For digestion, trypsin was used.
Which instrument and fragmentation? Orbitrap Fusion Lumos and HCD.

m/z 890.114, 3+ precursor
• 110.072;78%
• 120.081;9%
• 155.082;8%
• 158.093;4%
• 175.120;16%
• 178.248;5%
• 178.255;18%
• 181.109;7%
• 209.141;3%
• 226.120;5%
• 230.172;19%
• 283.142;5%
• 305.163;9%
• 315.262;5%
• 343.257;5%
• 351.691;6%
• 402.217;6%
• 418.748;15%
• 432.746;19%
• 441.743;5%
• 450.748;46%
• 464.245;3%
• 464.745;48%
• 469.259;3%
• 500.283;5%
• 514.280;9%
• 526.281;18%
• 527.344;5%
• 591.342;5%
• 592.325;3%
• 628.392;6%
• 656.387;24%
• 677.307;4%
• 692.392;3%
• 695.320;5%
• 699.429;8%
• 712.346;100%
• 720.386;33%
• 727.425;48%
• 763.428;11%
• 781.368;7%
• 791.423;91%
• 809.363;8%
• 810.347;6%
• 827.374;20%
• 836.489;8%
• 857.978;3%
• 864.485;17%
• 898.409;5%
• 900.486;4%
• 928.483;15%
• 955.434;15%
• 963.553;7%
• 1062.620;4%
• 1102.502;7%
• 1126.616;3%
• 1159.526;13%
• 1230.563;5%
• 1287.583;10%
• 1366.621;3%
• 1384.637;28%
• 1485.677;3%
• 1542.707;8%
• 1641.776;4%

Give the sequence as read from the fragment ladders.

With m/z 890.114 and charge 3+, the precursor has a neutral mass of 2667.320 Da.

Beginning at water plus a proton (19.018), read the y ions from the C-terminus:
y1 175.120: +156.102 = R
y3 469.259: +294.139 = a mass that would fit F + F
y4 526.281: +57.022 = G
y 712.346: +186.065 = a mass that would fit W, or A + D, or E + G
y 827.374: +115.028 = a mass that would fit D
y 898.409: +71.035 = A
y 955.434: +57.025 = G
y 1102.502: +147.068 = F
y 1159.526: +57.024 = G
y 1230.563: +71.037 = A
y 1287.583: +57.020 = G
y 1384.637: +97.054 = P
y 1485.677: +101.040 = T
y 1542.707: +57.030 = G
y 1641.776: +99.069 = V
Between the last y ion and the whole peptide (MH+): 1026.55 = a gap, not read here

b-ion ladder, read starting at the N-terminus, from a single proton (1.007):
b1 343.257: +342.250 = L/I with the terminal +229.16
b3 591.342: +248.085 = a mass that would fit M(+15.99) + T
b4 720.386: +129.044 = E
b5 791.423: +71.037 = A
b6 928.483: +137.060 = H
b8 1126.616: +198.133 = a mass that would fit V + V

Joining the ladders at b 928.483 and y 1641.776: 99.08 = V

Result: (tmt)-L(248.085 Da)EAHVVGTPGAGFGA(115.028 Da)(186.065 Da)G(294.139 Da)R, incomplete where a mass is shown. L stands for leucine or isoleucine, which have the same mass.

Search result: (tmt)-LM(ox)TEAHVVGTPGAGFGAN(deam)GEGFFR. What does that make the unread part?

The gap of 248.085 is M(ox)T, calculated 248.083.
The gap of 115.028 is N(deam), calculated 115.027.
The gap of 186.065 is GE, calculated 186.064.
The gap of 294.139 is FF, calculated 294.137.
Whole peptide: calculated 2667.295 Da, measured 2667.320.

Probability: 99%
Matched peaks:
175.120 → y1
469.259 → y3
526.281 → y4
712.346 → y6
827.374 → y7
898.409 → y8
955.434 → y9
1102.502 → y10
1159.526 → y11
1230.563 → y12
1287.583 → y13
1384.637 → y14
1485.677 → y15
1542.707 → y16
1641.776 → y17
343.257 → b1
591.342 → b3
720.386 → b4
791.423 → b5
928.483 → b6
464.745 → b6(2+)
514.280 → b7(2+)
1126.616 → b8
592.325 → b9(2+)
158.093 → y1-17
305.163 → y2-17
695.320 → y6-17
809.363 → y7-18
810.347 → y7-17
1366.621 → y14-18
527.344 → b3-64
656.387 → b4-64
727.425 → b5-64
864.485 → b6-64
963.553 → b7-64
1062.620 → b8-64
315.262 → a1
692.392 → a4
763.428 → a5
900.486 → a6
155.082 → internal-PG
226.120 → internal-PGA
283.142 → internal-PGAG
110.072 → imm(H)
120.081 → imm(F)
230.172 → intact tag